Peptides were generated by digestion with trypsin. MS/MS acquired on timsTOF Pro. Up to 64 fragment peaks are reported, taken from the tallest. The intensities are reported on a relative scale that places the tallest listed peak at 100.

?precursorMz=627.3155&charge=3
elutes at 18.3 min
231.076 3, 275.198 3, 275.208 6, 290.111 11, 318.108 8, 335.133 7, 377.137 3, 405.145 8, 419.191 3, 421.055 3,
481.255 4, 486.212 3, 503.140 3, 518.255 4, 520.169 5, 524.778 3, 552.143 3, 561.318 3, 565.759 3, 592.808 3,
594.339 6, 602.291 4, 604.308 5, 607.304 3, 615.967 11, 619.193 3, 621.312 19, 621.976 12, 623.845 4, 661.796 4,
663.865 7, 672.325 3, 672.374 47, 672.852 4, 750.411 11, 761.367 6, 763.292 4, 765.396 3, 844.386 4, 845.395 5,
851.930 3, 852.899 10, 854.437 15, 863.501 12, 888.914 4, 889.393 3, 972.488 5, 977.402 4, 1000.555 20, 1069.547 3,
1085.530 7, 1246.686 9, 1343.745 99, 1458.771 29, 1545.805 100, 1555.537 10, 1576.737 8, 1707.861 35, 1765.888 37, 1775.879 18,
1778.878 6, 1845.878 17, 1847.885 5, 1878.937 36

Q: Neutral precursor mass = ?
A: Subtract 1.00728 from the m/z and multiply the result by 3: 1878.925 Da.

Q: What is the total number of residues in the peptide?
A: Number of residues: 16.

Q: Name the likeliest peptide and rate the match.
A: NGYSDPFVHIFVNDKK - confident

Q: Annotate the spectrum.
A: 275.208 y2, 318.108 b3-17, 335.133 b3, 405.145 b4-17, 481.255 int(PFVH), 520.169 b5-17, 565.759 b10^2, 594.339 int(PFVHI), 621.312 parent-18^3, 623.845 y10^2, 663.865 y11-17^2, 672.374 y11^2, 750.411 y6, 763.292 b7-18, 863.501 y7, 1000.555 y8, 1246.686 y10, 1343.745 y11, 1458.771 y12, 1545.805 y13, 1765.888 y15

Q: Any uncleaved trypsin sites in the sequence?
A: 1 skipped, after K15.

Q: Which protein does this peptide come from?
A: Tricalbin-3 (TCB3, Q03640), residues 1152 to 1167.

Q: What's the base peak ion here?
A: The peak at m/z 1545.805 is the ion y13, which here means the last 13 residues (SDPFVHIFVNDKK), charge 1+.

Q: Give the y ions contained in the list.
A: y2, y6, y7, y8, y10, y11, y12, y13 and y15.